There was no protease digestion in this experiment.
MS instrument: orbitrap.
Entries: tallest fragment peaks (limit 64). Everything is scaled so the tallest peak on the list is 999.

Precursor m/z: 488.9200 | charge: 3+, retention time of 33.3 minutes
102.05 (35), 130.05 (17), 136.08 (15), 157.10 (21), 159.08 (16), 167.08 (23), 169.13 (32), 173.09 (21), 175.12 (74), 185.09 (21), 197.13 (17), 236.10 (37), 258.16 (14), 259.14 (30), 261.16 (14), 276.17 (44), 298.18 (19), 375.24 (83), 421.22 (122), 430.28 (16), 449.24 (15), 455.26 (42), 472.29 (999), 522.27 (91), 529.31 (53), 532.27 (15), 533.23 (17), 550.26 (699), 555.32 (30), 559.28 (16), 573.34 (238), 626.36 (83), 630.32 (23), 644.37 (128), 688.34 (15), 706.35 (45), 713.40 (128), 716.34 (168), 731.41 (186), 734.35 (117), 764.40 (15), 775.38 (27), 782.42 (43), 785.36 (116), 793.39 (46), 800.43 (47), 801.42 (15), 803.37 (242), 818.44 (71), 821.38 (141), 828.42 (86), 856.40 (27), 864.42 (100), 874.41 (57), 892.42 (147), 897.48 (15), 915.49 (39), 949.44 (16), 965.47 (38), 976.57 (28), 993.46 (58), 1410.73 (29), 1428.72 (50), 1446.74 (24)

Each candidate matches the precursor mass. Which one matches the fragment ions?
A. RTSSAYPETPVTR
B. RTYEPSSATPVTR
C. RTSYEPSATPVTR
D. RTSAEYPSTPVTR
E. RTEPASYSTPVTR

Choose B, RTYEPSSATPVTR.

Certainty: 0.99
Annotated peaks: E immonium = 102.05, Y immonium = 136.08, internal PS-CO = 157.10, internal SA = 159.08, internal PS-H2O = 167.08, internal AT = 173.09, y1 = 175.12, internal PS = 185.09, b2 = 258.16, y2-NH3 = 259.14, y2 = 276.17, internal TPV = 298.18, y3 = 375.24, b3 = 421.22, y9-H2O++ = 449.24, y4-NH3 = 455.26, y4 = 472.29, a4 = 522.27, b4-NH3 = 533.23, b4 = 550.26, y5-H2O = 555.32, y5 = 573.34, y6-H2O = 626.36, y6 = 644.37, a6 = 706.35, y7-H2O = 713.40, b6-H2O = 716.34, y7 = 731.41, b6 = 734.35, a7 = 793.39, y8-H2O = 800.43, b7-H2O = 803.37, y8 = 818.44, b7 = 821.38, a8 = 864.42, b8-H2O = 874.41, b8 = 892.42, y9-H2O = 897.48, y9 = 915.49, a9 = 965.47, b9 = 993.46